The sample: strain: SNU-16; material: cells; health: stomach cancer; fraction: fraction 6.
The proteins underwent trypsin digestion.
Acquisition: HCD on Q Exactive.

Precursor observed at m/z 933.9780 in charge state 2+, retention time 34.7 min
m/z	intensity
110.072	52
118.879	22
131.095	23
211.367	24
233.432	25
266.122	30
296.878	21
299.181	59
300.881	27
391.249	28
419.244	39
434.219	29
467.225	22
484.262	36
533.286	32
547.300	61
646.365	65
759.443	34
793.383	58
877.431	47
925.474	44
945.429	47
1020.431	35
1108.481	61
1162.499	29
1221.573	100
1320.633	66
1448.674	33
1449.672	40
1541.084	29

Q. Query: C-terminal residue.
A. Lysine, symbol K.

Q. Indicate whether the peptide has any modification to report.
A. Yes, namely a heavy SILAC label on K18.

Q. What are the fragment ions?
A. 110.07 (H immonium), 266.12 (internal HQ), 299.18 (y3), 419.24 (b4), 467.23 (y5-NH3), 484.26 (y5), 547.30 (b5), 646.37 (b6), 759.44 (b7), 793.38 (y15++), 877.43 (y17++), 925.47 (prec-NH3++), 945.43 (y10), 1108.48 (y11), 1221.57 (y12), 1320.63 (y13), 1448.67 (y14), 1449.67 (y14 M+1)

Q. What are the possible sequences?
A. IPAHQVLYSTSGENASGK(+8) (99%)

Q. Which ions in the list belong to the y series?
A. y3, y5, y10, y11, y12, y13, y14, y15 and y17.

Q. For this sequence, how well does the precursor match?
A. Referenced to the computed m/z of 933.9754, the error is +2.8 ppm.